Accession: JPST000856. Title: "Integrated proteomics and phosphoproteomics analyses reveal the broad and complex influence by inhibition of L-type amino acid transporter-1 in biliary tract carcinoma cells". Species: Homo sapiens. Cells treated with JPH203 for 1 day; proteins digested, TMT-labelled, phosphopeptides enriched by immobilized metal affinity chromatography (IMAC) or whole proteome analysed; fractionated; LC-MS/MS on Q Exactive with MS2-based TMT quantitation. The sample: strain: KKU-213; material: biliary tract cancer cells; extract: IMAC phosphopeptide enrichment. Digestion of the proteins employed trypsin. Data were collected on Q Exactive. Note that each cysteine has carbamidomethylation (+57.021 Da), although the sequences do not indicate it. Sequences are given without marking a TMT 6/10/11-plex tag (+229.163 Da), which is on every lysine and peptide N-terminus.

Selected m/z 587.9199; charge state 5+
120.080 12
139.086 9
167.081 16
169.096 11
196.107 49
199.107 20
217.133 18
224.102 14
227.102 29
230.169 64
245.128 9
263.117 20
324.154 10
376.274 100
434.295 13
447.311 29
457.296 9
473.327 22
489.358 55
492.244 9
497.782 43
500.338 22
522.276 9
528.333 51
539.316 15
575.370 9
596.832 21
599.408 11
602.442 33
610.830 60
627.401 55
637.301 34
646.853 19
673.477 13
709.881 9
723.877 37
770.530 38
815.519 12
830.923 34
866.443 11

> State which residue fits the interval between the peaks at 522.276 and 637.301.
The spacing comes out at 115.025. That corresponds to aspartate (D), residue mass 115.027.

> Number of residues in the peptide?
Residues: 20.

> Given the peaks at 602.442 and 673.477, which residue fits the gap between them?
Observed difference: 71.035. Matching residue: alanine (A). Residue mass: 71.037.

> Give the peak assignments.
169.096 (internal PA), 199.107 (internal PE-CO), 227.102 (internal PE), 230.169 (tag ion), 324.154 (internal PEP), 376.274 (y1), 434.295 (y6(2+)), 489.358 (y2), 497.782 (b4(2+)), 522.276 (b2), 602.442 (y3), 610.830 (b6(2+)), 637.301 (b3), 673.477 (y4), 723.877 (b8(2+)), 770.530 (y5), 830.923 (b10(2+)), 866.443 (b11(2+))

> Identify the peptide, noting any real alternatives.
* YEDKPEPEVDALGS(ph)PPALLK: 99%

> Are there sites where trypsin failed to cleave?
No missed sites.

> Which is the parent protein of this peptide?
Very large A-kinase anchor protein (CRYBG3, Q68DQ2), residues 918 to 937.